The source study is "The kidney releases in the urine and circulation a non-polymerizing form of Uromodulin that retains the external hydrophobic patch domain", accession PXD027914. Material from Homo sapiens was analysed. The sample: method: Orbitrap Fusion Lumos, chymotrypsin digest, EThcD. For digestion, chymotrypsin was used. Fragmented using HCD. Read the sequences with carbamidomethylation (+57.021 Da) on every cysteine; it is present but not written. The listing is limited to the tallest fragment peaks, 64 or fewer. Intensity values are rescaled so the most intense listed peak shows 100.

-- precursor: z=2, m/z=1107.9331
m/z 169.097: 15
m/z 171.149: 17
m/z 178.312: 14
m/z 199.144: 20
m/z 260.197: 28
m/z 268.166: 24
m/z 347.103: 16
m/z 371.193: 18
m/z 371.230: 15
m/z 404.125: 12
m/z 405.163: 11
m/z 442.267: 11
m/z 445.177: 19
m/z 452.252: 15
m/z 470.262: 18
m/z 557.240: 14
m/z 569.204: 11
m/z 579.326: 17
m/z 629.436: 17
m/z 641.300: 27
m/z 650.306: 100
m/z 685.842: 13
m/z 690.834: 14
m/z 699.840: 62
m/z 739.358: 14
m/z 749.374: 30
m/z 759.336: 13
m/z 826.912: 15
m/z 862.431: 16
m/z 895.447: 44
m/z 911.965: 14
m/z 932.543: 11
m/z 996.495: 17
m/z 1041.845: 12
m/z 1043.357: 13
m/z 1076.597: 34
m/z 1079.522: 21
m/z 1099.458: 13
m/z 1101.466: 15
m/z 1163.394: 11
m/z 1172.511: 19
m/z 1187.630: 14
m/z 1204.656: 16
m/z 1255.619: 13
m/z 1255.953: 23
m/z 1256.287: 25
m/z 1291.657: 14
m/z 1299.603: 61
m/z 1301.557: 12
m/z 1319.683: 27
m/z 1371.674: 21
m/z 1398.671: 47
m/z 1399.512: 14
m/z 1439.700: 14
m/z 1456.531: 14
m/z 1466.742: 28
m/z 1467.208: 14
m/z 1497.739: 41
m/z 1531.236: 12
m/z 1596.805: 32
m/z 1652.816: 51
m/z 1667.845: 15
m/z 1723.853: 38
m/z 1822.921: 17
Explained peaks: 569.204 = y5, 1043.357 = y9, 1399.512 = y12, 1456.531 = y13, 371.193 = b4, 470.262 = b5, 759.336 = b7, 1172.511 = b11, 1301.557 = b12, 452.252 = b5-H2O
Top candidate: TTPAVCEGPCVEGCQCDAGF (strong, 90%)
Modified residues: only the fixed ones; Calculated monoisotopic mass: 2213.8486 Da; Precursor mass error: +1.4 ppm; Share of listed intensity explained: 10%; Bond coverage: 7 of 19; Source protein: IgGFc-binding protein (FCGBP, Q9Y6R7); Order taken from the database: T1-A4, C6-E7, P9-V11, G13-Q15, C16-F20
Probably co-isolated: VVTAAHCGVTTSDVVVAGEFDQGSSSEKIQKL, charge 3, m/z 1107.22; its peaks: 199.144 = b2, 260.197 = y2, 371.230 = b4, 442.267 = b5, 579.326 = b6, 629.436 = y5, 739.358 = b7, 895.447 = b9, 932.543 = y8, 996.495 = b10, 1076.597 = y10, 1204.656 = y11, 1299.603 = b13, 1319.683 = y12, 1398.671 = b14, 1497.739 = b15, 1596.805 = b16, 1652.816 = y15, 1667.845 = b17, 1723.853 = y16, 1822.921 = y17